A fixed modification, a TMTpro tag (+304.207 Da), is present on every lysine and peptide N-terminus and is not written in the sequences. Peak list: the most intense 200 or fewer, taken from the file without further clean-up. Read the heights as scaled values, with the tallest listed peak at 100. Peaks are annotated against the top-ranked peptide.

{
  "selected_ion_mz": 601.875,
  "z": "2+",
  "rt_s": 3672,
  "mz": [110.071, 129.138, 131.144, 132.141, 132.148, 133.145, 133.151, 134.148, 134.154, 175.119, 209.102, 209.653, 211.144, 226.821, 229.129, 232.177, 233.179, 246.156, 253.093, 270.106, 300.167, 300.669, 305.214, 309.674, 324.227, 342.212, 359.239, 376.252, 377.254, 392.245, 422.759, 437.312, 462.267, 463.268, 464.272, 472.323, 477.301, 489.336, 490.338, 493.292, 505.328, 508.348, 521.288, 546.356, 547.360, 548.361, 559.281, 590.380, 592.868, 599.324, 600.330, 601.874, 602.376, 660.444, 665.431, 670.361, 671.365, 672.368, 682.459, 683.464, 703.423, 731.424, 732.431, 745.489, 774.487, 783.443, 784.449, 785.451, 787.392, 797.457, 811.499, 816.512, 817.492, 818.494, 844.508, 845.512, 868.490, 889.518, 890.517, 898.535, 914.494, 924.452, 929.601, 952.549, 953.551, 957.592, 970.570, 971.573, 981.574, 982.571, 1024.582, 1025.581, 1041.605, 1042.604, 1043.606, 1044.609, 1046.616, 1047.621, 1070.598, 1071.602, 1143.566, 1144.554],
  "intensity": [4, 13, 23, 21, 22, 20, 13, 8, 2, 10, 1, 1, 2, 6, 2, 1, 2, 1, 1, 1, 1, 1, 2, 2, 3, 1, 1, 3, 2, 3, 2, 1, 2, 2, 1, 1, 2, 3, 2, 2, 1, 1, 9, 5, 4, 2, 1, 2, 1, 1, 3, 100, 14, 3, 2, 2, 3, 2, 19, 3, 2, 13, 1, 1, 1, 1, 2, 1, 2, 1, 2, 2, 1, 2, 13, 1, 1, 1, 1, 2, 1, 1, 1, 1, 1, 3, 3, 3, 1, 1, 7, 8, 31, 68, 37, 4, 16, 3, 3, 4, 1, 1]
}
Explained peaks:
ion	m/z
precursor++	601.874
reporter	131.144
reporter	132.148
reporter	132.141
reporter	133.145
y6+	682.459
precursor++ 13C	602.376
reporter	129.138
reporter	133.151
b4+	731.424
b5+	844.508
y1+	175.119
b2+	521.288
reporter	134.148
b1+	392.245
PLL internal	324.227
y6+ 13C	683.464
b6+	957.592
y2-NH3+	229.129
y6-NH3+	665.431
reporter	134.154
cleaved tag	305.214
a5+	816.512
y7+	811.499
a2+	493.292
PLLI internal	437.312
y3+	359.239
y2+	246.156
y4+	472.323
b5+ 13C	845.512
b4+ 13C	732.431
PLLIA internal	508.348
y3-NH3+	342.212
precursor-H2O++	592.868
a6+	929.601
First choice: SEPLLIAR
Match probability: 99%
Other contenders: none
Matched intensity: 55%
Bond coverage: 6 of 7
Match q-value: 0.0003
Precursor neutral mass: 1201.735 Da
Stretches of unproven order: P3-L4
Another precursor seems to contribute: ALGLNDELAHSSIR, 3+, precursor 600.67. Ions: y4+ 462.267, b2+ 489.336, b3+ 546.356, y5+ 599.324, y6+ 670.361, y7+ 783.443

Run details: Digested with trypsin. Measurements were performed with Orbitrap Fusion Lumos as the instrument.